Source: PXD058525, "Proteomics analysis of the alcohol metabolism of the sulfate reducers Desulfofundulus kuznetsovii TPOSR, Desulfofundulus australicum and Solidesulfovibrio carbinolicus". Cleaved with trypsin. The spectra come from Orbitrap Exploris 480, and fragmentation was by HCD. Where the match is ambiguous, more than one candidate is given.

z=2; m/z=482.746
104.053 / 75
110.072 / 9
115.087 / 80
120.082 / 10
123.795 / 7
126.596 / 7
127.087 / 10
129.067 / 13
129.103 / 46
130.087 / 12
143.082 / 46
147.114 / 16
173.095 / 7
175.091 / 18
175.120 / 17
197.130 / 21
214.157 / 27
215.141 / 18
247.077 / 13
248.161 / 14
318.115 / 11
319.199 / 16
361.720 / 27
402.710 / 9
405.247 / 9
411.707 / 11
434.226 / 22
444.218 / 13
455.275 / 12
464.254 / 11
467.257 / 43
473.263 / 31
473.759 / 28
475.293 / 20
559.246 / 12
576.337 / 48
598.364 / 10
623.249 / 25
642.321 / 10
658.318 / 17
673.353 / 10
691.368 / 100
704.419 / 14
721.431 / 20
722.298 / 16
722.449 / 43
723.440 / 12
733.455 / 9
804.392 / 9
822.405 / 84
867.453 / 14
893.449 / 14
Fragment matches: 104.053 [imm M]; 115.087 [a2]; 129.103 [y1-H2O]; 130.087 [y1-NH3]; 143.082 [b2]; 147.114 [y1]; 247.077 [internal MD]; 248.161 [y2]; 318.115 [internal AMD]; 319.199 [y3]; 402.710 [y8-H2O 2+]; 411.707 [y8 2+]; 475.293 [y5]; 576.337 [y6]; 673.353 [y7-H2O]; 691.368 [y7]; 804.392 [y8-H2O]; 822.405 [y8]; 893.449 [y9]
First choice: AAMDTGVATK, near certain
Monoisotopic mass: 963.4695 Da; Cleavages seen: 8 of 9; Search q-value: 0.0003; From protein: Malate dehydrogenase (C3Y92_04735, A0A4P6HIF0); Position in protein: 397-406; Order taken from the database: G6-V7